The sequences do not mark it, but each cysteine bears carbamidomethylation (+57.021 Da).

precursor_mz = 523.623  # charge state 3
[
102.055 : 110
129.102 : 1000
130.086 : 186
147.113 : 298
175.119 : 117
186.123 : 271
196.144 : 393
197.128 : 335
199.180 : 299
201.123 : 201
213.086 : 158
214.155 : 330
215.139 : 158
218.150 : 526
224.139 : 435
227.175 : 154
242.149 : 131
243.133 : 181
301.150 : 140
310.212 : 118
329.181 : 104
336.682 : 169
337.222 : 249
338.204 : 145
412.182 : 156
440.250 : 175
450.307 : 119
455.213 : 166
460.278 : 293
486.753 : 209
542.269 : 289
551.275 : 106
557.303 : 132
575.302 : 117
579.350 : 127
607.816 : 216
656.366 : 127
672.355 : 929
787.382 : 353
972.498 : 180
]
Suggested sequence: QLILEGKDPDLEAK - high
Calculated mass: 1567.8457 Da
Intensity explained: 86%
Bonds covered: 10 of 13
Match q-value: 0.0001
Protein: Probable ATP-dependent RNA helicase DDX49 (DDX49, Q9Y6V7)
Location: 415-428
Species: Homo sapiens
Residues the ladder does not order: Q1-L2, G6-K7, L11-E12
Peak labels: y1+ 147.113, y2+ 218.150, y4+ 460.278, y5+ 575.302, y6+ 672.355, y6++ 336.682, y7+ 787.382, y9+ 972.498, y9++ 486.753, y10++ 551.275, y11++ 607.816, b2+ 242.149, y1-H2O+ 129.102, y1-NH3+ 130.086, y2-NH3+ 201.123, y3-H2O+ 329.181, y10-H2O++ 542.269, b2-H2O+ 224.139, b3-H2O+ 337.222, b3-NH3+ 338.204, b4-H2O+ 450.307, b5-H2O+ 579.350, b8-H2O++ 440.250, a2+ 214.155, GK internal 186.123, LI-CO internal 199.180, DP internal 213.086, LE-CO internal 215.139, LI internal 227.175, LE internal 243.133, GKD internal 301.150, PDLE internal 455.213, immonium E 102.055

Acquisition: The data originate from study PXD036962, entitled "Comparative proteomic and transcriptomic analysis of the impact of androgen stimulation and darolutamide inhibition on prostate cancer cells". The sample was sourced from Homo sapiens. The sample: strain: VCaP; material: prostate cancer cell line. The protease used was trypsin. Which instrument and fragmentation? Q Exactive Plus and HCD.